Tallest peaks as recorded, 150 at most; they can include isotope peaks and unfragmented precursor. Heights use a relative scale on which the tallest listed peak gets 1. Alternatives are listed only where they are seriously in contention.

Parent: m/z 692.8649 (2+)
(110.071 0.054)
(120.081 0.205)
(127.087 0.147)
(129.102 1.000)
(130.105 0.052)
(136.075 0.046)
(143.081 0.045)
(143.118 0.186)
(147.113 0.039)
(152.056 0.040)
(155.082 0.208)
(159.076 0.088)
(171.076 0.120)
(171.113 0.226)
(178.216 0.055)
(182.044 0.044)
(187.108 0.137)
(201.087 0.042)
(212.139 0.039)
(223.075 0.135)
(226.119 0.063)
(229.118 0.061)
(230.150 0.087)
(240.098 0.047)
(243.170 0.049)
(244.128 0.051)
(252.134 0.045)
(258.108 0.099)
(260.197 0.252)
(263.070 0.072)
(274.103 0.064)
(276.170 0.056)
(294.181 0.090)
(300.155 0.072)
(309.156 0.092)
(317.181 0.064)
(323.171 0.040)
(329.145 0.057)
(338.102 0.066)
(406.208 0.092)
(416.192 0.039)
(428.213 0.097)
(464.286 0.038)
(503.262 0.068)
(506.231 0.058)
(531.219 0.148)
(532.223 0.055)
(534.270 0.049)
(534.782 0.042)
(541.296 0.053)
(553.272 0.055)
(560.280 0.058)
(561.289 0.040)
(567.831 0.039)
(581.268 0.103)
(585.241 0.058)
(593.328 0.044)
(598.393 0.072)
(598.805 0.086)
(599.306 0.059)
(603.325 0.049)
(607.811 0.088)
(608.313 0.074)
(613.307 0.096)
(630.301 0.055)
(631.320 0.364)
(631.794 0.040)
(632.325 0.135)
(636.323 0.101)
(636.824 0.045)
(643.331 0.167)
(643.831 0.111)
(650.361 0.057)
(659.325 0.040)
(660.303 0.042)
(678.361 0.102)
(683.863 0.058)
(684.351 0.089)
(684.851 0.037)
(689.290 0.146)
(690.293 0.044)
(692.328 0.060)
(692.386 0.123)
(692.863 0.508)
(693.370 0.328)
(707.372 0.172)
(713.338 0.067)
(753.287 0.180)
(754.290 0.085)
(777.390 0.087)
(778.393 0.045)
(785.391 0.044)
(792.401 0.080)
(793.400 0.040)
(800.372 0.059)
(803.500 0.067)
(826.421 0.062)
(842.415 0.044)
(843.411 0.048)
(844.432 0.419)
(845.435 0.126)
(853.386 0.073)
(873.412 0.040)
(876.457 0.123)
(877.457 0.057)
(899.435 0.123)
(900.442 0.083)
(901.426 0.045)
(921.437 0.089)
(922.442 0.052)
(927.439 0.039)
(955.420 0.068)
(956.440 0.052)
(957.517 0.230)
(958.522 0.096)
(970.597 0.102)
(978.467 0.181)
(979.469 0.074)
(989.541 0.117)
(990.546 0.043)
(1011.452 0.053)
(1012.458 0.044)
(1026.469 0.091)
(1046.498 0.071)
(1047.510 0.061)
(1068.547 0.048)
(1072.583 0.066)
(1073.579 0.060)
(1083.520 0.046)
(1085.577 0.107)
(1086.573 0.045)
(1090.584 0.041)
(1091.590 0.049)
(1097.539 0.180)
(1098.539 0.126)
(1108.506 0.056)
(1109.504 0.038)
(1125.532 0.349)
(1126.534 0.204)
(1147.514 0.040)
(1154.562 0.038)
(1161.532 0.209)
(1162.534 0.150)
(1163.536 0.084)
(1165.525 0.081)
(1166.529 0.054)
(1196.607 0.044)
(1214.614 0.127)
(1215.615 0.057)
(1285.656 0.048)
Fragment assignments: {"260.197": "y2 +KL", "464.286": "y4 +GF", "593.328": "y5 +E", "707.372": "y6 +N", "844.432": "y7 +H", "957.517": "y8 +L", "1085.577": "y9 +Q", "1214.614": "y10 +E", "607.811": "y10++", "1285.656": "y11 +A", "643.331": "y11++", "171.113": "b2 +VA", "300.155": "b3 +E", "428.213": "b4 +Q", "541.296": "b5 +L", "678.361": "b6 +H", "792.401": "b7 +N", "921.437": "b8 +E", "978.467": "b9 +G", "1125.532": "b10 +F", "243.170": "y2-NH3", "826.421": "y7-H2O", "1068.547": "y9-NH3", "534.782": "y9-NH3++", "1196.607": "y10-H2O", "598.805": "y10-H2O++", "1108.506": "b10-NH3", "143.118": "a2", "650.361": "a6", "1097.539": "a10", "683.863": "p-H2O++", "684.351": "p-NH3++", "692.863": "p++", "329.145": "internal AEQ", "110.071": "immonium H", "120.081": "immonium F", "599.306": "y10-H2O++ iso1", "608.313": "y10++ iso1", "643.831": "y11++ iso1", "684.851": "p-NH3++ iso1", "693.370": "p++ iso1", "793.400": "b7 iso1", "845.435": "y7 iso1", "922.442": "b8 iso1", "958.522": "y8 iso1", "979.469": "b9 iso1", "1086.573": "y9 iso1", "1098.539": "a10 iso1", "1109.504": "b10-NH3 iso1", "1126.534": "b10 iso1", "1215.615": "y10 iso1"}
Candidates, best first:
#1 VAEQLHNEGFKL [firm]
Modifications: none
Elemental formula: C62H97N17O19
Calculated monoisotopic mass: 1383.7147 Da
Intensity explained: 42%
Bonds covered: 10 of 11
Residues the ladder does not order: K11-L12

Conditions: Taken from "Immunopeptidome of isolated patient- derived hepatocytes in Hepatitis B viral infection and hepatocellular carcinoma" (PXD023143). Species of origin: Homo sapiens. Experimental condition: extract: HLA-I bound peptides (immunoprecipitation). Note that the peptides were measured with no protease digestion. Fragmentation was carried out by HCD, with Orbitrap Fusion Lumos as the instrument.